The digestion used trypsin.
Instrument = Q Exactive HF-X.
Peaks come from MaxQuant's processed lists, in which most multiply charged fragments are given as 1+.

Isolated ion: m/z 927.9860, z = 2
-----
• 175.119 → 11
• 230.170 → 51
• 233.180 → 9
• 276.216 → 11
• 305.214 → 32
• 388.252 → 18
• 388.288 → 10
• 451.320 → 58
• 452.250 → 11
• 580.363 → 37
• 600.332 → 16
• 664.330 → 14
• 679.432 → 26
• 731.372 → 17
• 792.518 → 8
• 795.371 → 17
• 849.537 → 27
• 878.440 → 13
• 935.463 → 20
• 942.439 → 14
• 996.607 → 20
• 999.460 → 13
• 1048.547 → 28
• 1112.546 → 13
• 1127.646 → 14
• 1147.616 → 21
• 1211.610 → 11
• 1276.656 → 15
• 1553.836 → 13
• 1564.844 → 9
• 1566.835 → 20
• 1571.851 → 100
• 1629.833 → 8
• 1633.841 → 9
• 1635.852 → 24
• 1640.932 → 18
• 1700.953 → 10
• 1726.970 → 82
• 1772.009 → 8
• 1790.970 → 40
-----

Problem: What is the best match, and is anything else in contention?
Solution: (+304.21)-M(+15.99)M(+15.99)EMFGLVEK(+304.21)
Estimated confidence: fairly high
Could also be: (+304.21)-M(+15.99)MEM(+15.99)FGLVEK(+304.21) (very low)

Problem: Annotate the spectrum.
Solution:
whole tag: 305.214
y1: 451.320
b1: 452.250
y2: 580.363
b3-CH4SO: 664.330
y3: 679.432
y4: 792.518
b4-CH4SO: 795.371
y5: 849.537
b5-CH4SO: 942.439
y6: 996.607
b6-CH4SO: 999.460
b7-CH4SO: 1112.546
y7: 1127.646
b8-CH4SO: 1211.610

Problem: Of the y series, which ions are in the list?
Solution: y1, y2, y3, y4, y5, y6 and y7.

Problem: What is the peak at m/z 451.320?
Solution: m/z 451.320 is labelled y1, which refers to the last residue (K), charge 1+.